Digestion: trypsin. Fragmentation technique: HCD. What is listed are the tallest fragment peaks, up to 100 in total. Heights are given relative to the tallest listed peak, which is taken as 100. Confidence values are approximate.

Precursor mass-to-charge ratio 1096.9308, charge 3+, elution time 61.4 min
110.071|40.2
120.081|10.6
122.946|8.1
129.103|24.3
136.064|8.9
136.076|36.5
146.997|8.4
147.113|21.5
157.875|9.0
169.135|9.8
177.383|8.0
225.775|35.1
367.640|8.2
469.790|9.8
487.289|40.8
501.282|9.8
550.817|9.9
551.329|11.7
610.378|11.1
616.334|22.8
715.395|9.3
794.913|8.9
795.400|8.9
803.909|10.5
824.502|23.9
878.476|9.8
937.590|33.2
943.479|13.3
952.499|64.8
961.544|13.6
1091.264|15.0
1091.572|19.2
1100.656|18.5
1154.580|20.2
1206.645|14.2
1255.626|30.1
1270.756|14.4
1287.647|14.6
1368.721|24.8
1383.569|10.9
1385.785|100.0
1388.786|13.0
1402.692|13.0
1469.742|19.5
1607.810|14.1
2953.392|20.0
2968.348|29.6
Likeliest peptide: RLGVTTPVLYAVDPVTHTLTFEYVEGPSVK
Estimated confidence: 90%
Elemental formula: C152H238N36O45; Theoretical neutral mass: 3287.7442 Da; Mass error: +8.0 ppm; Share of listed intensity explained: 68%; Backbone bonds with an ion: 15 of 29; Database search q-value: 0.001; Precursor neutral mass: 3287.771 Da; Order not fixed by the main ion series: R1-V8, A11-V12, P14-T16, F21-E22, G26-V29
Ion assignments:
  110.071 H immonium
  120.081 F immonium
  129.103 y1-18
  136.076 Y immonium
  147.113 y1
  487.289 y5
  610.378 b6-18
  616.334 y6
  715.395 y7
  794.913 y14-18^2
  795.400 y14-17^2
  803.909 y14^2
  824.502 b8
  878.476 y8
  937.590 b9
  943.479 y17-18^2
  952.499 y17^2
  1091.264 prec-17^3
  1100.656 b10
  1154.580 y10
  1255.626 y11
  1270.756 b12
  1368.721 y12
  1385.785 b13
  1469.742 y13